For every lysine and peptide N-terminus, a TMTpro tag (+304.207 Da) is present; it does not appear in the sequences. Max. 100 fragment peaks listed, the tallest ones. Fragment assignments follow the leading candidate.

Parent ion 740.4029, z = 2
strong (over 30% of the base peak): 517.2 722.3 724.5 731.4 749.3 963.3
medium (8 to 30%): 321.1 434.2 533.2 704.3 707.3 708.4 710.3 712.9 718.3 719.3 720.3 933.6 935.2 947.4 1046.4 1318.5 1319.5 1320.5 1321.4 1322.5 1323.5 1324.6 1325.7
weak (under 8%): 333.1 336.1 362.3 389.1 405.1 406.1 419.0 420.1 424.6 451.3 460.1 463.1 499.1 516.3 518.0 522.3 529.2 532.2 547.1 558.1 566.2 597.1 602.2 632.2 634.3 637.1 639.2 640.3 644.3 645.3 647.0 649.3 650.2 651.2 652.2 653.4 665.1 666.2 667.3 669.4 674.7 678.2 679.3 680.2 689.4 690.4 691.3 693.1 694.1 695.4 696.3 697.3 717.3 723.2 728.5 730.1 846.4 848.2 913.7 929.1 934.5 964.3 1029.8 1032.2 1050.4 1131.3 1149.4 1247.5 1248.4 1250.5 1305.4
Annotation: 517.2 (y5), 632.2 (y6 +D), 846.4 (y8 +DV), 947.4 (y9 +T), 1046.4 (y10 +V), 434.2 (b1 +E), 533.2 (b2 +V), 634.3 (b3 +T), 749.3 (b4 +D), 963.3 (b6 +VD), 1050.4 (b7 +S), 518.0 (y5 13C), 964.3 (b6 13C)
Likeliest peptide: EVTDVDSVVGR, secure, 99%
Monoisotopic mass: 1478.7901 Da | Precursor mass error: +0.8 ppm | Bond coverage: 7 of 10 | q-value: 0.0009 | From protein: Dedicator of cytokinesis protein 8 (DOCK8, Q8NF50) | Measured neutral mass: 1478.791 Da

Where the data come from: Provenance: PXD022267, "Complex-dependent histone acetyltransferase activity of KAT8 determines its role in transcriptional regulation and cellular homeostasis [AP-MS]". Sample: Homo sapiens. The digestion used trypsin. Acquisition details: instrument Orbitrap Fusion Lumos, fragmentation CID. Fragment masses are of low resolution, good to about 0.5 m/z.